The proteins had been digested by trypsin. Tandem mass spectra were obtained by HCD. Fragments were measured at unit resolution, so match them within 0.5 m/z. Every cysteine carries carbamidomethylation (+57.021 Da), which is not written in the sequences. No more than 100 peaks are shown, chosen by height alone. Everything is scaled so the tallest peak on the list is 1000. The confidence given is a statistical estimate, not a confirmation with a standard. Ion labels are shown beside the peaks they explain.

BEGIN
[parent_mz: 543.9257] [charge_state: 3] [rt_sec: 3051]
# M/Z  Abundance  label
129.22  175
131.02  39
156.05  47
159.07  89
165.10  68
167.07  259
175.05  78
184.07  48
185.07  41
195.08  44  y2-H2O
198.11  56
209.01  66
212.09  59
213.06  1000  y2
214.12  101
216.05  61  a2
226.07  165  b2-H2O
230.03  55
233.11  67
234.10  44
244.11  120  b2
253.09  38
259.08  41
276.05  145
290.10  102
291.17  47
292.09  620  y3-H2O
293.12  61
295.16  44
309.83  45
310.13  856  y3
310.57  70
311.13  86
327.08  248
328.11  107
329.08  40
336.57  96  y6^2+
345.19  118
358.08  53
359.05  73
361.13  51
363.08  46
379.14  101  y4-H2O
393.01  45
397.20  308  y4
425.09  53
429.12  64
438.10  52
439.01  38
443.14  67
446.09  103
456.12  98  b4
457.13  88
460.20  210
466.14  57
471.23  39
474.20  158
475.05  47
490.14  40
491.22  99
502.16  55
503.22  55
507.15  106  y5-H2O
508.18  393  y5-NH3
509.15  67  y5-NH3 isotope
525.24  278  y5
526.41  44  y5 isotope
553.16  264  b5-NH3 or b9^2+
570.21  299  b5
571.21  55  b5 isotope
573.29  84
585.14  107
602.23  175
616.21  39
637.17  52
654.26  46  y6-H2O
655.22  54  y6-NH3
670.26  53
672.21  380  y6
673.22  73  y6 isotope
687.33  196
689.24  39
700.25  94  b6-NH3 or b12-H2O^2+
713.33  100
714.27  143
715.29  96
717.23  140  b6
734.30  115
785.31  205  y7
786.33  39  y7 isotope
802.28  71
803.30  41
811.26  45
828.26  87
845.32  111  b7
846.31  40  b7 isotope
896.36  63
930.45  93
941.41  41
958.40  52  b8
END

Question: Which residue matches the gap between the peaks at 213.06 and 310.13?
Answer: Peak-to-peak difference 97.07; matches proline (P), residue mass 97.05.

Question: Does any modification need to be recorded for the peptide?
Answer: No, nothing to report.

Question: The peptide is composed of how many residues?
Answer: 14 residues long.

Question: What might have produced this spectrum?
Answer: DKPDNFQLFQSPHG - 99%

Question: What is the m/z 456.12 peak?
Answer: m/z 456.12, ion b4, the first 4 residues (DKPD), charge 1+.